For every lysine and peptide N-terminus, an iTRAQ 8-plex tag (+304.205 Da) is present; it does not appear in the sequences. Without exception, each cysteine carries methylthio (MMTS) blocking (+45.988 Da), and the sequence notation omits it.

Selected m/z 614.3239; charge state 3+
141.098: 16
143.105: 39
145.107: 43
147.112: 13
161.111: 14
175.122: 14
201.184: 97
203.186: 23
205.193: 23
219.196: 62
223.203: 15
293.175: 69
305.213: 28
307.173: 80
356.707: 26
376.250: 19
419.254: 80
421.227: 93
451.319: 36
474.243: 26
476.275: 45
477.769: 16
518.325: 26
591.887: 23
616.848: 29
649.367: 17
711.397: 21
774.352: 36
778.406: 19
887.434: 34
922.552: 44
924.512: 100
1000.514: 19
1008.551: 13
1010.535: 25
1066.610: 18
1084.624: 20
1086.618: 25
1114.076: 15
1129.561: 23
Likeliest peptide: NGHVEIIANDQGNR, probability 0.99
Modified residues: only the fixed ones | Elemental formula: C69[13C]7H125N26[15N]O26 | Monoisotopic mass: 1839.9494 Da | Precursor error: +0.2 ppm | Neutral mass: 1839.950 Da
Annotated peaks: y1 = 175.122, y4 = 474.243, y7 = 774.352, y8 = 887.434, y9 = 1000.514, y10 = 1129.561, b1 = 419.254, b2 = 476.275, b3^2 = 307.173, b4^2 = 356.707, b5^2 = 421.227, b6^2 = 477.769, whole tag = 305.213

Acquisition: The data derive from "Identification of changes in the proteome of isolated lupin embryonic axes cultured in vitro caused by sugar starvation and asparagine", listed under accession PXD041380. Organisms in this study: Lupinus albus and Lupinus mutabilis. Sample details: material: embryonic axes; time: 96 h in vitro culture; medium: Heller medium. Digestion was done with trypsin. Acquisition was done on Q Exactive.